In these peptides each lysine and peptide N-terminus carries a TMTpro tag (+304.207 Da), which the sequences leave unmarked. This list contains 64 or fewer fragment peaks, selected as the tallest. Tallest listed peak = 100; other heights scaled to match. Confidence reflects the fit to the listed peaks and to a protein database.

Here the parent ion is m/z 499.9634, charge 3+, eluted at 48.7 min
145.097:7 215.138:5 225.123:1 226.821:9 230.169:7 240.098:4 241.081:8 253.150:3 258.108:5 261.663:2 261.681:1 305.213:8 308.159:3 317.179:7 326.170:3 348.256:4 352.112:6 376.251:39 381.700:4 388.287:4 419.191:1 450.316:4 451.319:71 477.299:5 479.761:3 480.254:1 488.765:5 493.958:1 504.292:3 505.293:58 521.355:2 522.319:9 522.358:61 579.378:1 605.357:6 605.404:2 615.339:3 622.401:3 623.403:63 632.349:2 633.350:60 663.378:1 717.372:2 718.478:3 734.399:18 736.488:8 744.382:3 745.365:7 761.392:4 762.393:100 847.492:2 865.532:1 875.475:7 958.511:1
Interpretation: AEQELTAK
Estimated probability: 99%
PTMs: only the fixed ones
Chemical formula: C53[13C]14H114N12[15N]4O21
Theoretical neutral mass: 1496.8696 Da
Mass error: -0.8 ppm
Cleavages seen: 7 of 7
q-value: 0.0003
Neutral mass: 1496.868 Da
Order not fixed by the main ion series: none
Explained peaks:
  215.14 LT internal
  240.10 EQ-H2O internal
  258.11 EQ internal
  261.68 y2²⁺
  305.21 cleaved tag
  348.26 a1
  376.25 b1
  451.32 y1
  477.30 a2
  493.96 precursor-H2O³⁺
  505.29 b2
  522.36 y2
  605.36 a3
  615.34 b3-H2O
  623.40 y3
  633.35 b3
  718.48 y4-H2O
  734.40 a4
  736.49 y4
  744.38 b4-H2O
  745.37 b4-NH3
  762.39 b4
  865.53 y5
  875.48 b5
  958.51 b6-H2O

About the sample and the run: The proteins were cleaved with trypsin. For these measurements the instrument was Orbitrap Fusion Lumos.